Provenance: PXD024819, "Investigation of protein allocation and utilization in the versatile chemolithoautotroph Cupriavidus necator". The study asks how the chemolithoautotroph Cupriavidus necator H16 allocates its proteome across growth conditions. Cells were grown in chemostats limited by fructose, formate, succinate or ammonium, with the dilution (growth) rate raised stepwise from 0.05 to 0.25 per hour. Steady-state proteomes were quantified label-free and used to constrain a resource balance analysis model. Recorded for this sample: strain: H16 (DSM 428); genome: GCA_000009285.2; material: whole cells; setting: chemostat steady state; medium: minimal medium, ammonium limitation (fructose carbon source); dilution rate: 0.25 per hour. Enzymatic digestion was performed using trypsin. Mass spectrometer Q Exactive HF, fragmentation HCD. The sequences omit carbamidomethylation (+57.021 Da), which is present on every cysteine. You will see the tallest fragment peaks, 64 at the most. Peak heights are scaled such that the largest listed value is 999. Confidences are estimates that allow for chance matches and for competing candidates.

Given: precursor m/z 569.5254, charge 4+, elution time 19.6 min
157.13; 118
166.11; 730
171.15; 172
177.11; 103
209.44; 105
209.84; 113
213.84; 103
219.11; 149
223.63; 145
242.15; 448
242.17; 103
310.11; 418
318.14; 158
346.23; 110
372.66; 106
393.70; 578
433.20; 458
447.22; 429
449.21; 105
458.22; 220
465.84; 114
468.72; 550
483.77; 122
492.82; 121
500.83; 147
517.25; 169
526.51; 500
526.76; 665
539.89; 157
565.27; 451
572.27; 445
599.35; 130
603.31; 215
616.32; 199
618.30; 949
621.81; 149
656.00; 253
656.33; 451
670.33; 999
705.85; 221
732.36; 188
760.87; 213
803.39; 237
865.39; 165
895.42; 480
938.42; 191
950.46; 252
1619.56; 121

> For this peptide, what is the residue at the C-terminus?
The residue is arginine (R).

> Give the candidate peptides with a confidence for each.
GDHLGRNDAPVVEEPQDDRR - 99%

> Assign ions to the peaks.
166.11 is y2++ | 223.63 is y3++ | 310.11 is b3 | 393.70 is y6++ | 433.20 is b8++ | 447.22 is y11+++ | 449.21 is y7-H2O++ | 458.22 is y7++ | 468.72 is b9++ | 517.25 is b10++ | 526.51 is y18++++ | 526.76 is y18++++ isotope | 565.27 is prec-NH3++++ | 572.27 is y9++ | 616.32 is b12++ | 618.30 is y16+++ | 621.81 is y10++ | 656.00 is y17+++ | 656.33 is y17+++ isotope | 670.33 is y11++ | 705.85 is y12++ | 732.36 is b7-H2O | 865.39 is b8